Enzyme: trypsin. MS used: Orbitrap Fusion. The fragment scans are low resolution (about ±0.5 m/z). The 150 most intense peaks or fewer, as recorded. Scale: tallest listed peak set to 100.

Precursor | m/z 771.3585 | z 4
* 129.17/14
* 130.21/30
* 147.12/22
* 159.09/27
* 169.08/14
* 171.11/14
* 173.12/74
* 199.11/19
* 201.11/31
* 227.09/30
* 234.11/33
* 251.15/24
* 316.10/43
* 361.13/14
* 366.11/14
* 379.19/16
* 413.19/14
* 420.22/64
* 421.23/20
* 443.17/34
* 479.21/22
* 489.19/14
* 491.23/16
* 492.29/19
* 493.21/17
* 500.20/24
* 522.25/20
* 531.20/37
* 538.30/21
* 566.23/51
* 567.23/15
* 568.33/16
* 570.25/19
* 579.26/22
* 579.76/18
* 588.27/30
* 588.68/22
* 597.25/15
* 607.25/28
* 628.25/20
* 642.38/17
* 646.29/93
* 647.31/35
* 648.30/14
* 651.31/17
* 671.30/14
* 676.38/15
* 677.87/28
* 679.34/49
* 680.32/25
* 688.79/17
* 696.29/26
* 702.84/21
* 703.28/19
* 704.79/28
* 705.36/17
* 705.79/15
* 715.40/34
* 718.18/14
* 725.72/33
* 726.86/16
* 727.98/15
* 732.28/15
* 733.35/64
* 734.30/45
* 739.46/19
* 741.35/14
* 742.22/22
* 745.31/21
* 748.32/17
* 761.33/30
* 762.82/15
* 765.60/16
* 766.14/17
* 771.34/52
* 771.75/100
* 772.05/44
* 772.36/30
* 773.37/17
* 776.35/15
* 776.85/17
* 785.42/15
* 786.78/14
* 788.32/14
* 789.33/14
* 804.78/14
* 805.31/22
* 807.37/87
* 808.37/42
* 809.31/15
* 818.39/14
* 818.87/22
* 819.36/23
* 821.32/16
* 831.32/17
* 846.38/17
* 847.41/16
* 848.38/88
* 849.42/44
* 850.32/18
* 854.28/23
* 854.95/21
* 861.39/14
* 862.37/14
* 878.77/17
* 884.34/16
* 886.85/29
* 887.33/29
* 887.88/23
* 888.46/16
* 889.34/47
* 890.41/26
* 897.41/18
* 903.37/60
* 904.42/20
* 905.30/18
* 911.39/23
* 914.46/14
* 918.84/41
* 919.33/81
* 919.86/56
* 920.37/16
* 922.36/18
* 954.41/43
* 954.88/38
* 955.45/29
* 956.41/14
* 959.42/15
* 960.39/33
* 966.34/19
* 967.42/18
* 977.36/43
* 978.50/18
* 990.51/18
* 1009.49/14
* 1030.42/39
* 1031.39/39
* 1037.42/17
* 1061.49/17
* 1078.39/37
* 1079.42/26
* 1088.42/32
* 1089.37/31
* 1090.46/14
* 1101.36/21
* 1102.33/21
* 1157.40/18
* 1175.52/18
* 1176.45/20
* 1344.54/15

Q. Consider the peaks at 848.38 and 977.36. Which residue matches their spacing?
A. The gap comes to 128.98. The residue that fits is glutamate (E), residue mass 129.04.

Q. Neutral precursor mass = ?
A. With 1.00728 as the proton mass, (m/z − 1.00728) × 4 = 3081.405 Da.

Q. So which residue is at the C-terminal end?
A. K, that is, lysine.

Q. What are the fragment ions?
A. 147.12 (y(1) +K); 234.11 (y(2) +S); 420.22 (y(3) +W); 646.29 (y(5) +PE); 733.35 (y(6) +S); 848.38 (y(7) +D); 977.36 (y(8) +E); 1078.39 (y(9) +T); 1175.52 (y(10) +P); 588.27 (y(10)^2+); 201.11 (b(2) +TV); 316.10 (b(3) +D); 566.23 (b(5) +IH); 679.34 (b(6) +L); 807.37 (b(7) +Q); 776.35 (b(13)^2+); 804.78 (b(14)^2+ +G); 861.39 (b(15)^2+ +L); 919.33 (b(16)^2+ +D); 954.41 (b(17)^2+ +A); 628.25 (y(5)-H2O); 959.42 (y(8)-H2O); 1344.54 (y(12)-NH3); 173.12 (a(2)); 538.30 (a(5)); 702.84 (b(12)^2+ or b(19)^3+); 159.09 (W immonium); 421.23 (y(3) 13C); 567.23 (b(5) 13C); 647.31 (y(5) 13C); 680.32 (b(6) 13C); 808.37 (b(7) 13C); 849.42 (y(7) 13C); 978.50 (y(8) 13C); 1079.42 (y(9) 13C)

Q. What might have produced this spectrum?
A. TVDIHLQPESM(ox)HFGLDAPTEDSPEWSK, 99%

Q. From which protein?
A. Uncharacterized protein (Tery_1090, Q116W8), residues 560 to 586.

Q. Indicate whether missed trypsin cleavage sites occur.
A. Missed sites: 0.

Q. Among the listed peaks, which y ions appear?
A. y1, y2, y3, y5, y6, y7, y8, y9 and y10.